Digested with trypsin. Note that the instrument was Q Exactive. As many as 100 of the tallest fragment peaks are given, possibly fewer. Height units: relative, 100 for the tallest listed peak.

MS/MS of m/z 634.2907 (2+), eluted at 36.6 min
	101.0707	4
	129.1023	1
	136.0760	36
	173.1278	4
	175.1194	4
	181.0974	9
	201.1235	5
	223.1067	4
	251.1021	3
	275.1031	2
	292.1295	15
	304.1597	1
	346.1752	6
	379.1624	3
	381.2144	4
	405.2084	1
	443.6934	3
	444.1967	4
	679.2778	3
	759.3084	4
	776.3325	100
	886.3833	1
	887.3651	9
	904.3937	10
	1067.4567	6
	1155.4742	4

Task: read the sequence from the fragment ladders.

The precursor's neutral mass is 1266.567 Da, given m/z 634.2907 and charge 2+.

y series read C-terminus first; origin at water plus a proton (19.018):
y1 175.1194: +156.1016 = R
y2 304.1597: +129.0403 = E
y3 405.2084: +101.0487 = T
y5 679.2778: +274.0694 = a gap that may be C(+57.02) + N (this step gives no order)
y6 776.3325: +97.0547 = P
y7 904.3937: +128.0612 = Q
y8 1067.4567: +163.0630 = Y
Spacing between the final y ion and MH+: 200.12 = a gap that may be L/I + S, or T + V (this step gives no order)

Together the steps give [200.12]YQP[274.0694]TER, with each open stretch written as its mass.

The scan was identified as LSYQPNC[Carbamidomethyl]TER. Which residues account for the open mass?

200.12 = LS (calculated 200.116)
274.0694 = NC[Carbamidomethyl] (calculated 274.074)
Its calculated mass is 1266.566 Da, and the precursor gives 1266.567.

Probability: 99%
Explained peaks: y6 at 776.3325; Y immonium at 136.0760; YQ internal at 292.1295; y7 at 904.3937; y7-NH3 at 887.3651; b3-H2O at 346.1752; y8 at 1067.4567; b2 at 201.1235; y6-NH3 at 759.3084; Q immonium at 101.0707; SY-CO internal at 223.1067; y1 at 175.1194; a2 at 173.1278; y5 at 679.2778; SY internal at 251.1021; y7-H2O(2+) at 443.6934; SYQ internal at 379.1624; y7-H2O at 886.3833; y3 at 405.2084; y2 at 304.1597